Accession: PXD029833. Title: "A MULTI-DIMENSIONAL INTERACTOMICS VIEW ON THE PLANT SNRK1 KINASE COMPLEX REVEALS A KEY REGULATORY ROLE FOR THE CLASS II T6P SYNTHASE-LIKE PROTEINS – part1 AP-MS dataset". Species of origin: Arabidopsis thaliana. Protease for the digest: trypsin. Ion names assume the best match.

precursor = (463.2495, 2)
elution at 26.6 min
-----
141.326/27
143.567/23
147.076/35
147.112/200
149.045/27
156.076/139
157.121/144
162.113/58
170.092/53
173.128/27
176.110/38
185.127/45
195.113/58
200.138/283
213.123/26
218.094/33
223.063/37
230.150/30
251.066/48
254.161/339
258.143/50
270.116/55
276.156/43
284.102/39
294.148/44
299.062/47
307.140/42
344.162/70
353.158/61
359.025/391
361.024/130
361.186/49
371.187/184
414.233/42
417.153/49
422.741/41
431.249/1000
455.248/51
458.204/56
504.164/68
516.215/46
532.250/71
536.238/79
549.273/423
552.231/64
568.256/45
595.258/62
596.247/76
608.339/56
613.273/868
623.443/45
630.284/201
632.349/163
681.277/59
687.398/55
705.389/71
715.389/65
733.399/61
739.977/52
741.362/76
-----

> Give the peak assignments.
- 156.076: y1
- 270.116: y2
- 417.153: y3
- 516.215: y4
- 613.273: y5
- 307.140: y5(2+)
- 741.362: y6
- 371.187: y6(2+)
- 185.127: b2
- 353.158: y3-CH4SO
- 549.273: y5-CH4SO
- 596.247: y5-NH3
- 431.249: prec-CH4SO(2+)
- 344.162: internal PVM(ox)
- 458.204: internal PVM(ox)N

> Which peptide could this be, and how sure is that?
IAKPVM(ox)NH
Confidence: 0.99
Also possible: none close

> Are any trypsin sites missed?
No missed cleavages.

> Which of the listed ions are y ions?
y1, y2, y3, y4, y5 and y6.

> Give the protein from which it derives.
Probable alpha,alpha-trehalose-phosphate synthase [UDP-forming] 11 (TPS11, Q9ZV48), residues 676 to 683 (other genes whose proteins hold it: 3).